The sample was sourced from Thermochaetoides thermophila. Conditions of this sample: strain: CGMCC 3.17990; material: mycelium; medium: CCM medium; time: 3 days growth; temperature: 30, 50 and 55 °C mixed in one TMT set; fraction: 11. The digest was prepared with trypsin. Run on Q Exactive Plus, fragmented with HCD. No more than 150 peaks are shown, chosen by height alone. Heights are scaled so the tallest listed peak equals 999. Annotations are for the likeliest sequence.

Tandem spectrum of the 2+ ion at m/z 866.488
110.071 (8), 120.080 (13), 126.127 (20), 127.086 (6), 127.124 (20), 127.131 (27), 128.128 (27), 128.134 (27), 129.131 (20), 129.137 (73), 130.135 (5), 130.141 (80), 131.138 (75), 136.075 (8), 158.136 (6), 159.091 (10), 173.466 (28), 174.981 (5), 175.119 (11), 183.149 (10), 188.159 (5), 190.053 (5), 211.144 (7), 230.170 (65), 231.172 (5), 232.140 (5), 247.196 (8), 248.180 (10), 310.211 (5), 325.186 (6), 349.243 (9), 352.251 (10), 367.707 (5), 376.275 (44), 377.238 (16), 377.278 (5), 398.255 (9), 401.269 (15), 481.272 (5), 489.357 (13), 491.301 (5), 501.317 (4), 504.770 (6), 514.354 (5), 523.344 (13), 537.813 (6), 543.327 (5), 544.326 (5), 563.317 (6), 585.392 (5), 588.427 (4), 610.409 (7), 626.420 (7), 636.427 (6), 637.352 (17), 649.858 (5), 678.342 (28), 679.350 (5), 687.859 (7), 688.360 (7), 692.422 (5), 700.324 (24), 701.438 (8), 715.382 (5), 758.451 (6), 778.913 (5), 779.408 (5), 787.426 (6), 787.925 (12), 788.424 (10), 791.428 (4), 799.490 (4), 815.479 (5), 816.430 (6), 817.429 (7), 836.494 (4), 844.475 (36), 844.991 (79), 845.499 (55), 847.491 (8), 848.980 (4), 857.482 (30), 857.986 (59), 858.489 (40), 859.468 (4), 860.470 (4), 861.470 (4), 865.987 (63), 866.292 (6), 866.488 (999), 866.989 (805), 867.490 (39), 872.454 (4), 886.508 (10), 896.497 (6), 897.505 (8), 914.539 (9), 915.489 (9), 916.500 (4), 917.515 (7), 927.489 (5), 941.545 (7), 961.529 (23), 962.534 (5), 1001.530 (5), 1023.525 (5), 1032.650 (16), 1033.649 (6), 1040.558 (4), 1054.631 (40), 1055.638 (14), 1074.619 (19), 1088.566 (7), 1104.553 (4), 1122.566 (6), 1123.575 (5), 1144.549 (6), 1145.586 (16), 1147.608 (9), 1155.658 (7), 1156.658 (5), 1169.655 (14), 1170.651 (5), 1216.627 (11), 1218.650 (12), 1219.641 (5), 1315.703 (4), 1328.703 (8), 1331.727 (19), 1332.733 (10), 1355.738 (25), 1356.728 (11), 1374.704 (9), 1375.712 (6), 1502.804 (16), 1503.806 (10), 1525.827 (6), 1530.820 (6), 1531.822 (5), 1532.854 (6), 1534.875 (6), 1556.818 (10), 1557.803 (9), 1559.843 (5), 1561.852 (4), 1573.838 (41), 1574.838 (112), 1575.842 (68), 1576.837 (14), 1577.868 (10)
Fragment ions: 376.275 (y1) | 489.357 (y2) | 588.427 (y3) | 941.545 (y6) | 1054.631 (y7) | 1169.655 (y8) | 1355.738 (y9) | 377.238 (b1) | 563.317 (b2) | 678.342 (b3) | 791.428 (b4) | 1144.549 (b7) | 349.243 (a1) | 857.482 (precursor-H2O 2+) | 866.488 (precursor 2+) | 120.080 (imm. F) | 159.091 (imm. W) | 230.170 (cleaved tag) | 126.127 (reporter) | 127.124 (reporter) | 127.131 (reporter) | 128.128 (reporter) | 128.134 (reporter) | 129.131 (reporter) | 129.137 (reporter) | 130.135 (reporter) | 130.141 (reporter) | 131.138 (reporter) | 231.172 (cleaved tag isotope) | 377.278 (y1 isotope) | 679.350 (b3 isotope) | 857.986 (precursor-H2O 2+ isotope) | 858.489 (precursor-H2O 2+ 2nd isotope) | 866.989 (precursor 2+ isotope) | 867.490 (precursor 2+ 2nd isotope) | 1055.638 (y7 isotope) | 1170.651 (y8 isotope)
Call: [TMT6plex]-FWDLTTEVLK[TMT6plex], carrying a sodium ion in place of a proton (+21.982 Da) at an undetermined site, probability 90%
Protein match: Putative nitroreductase family protein (CTHT_0068060, G0SGZ0)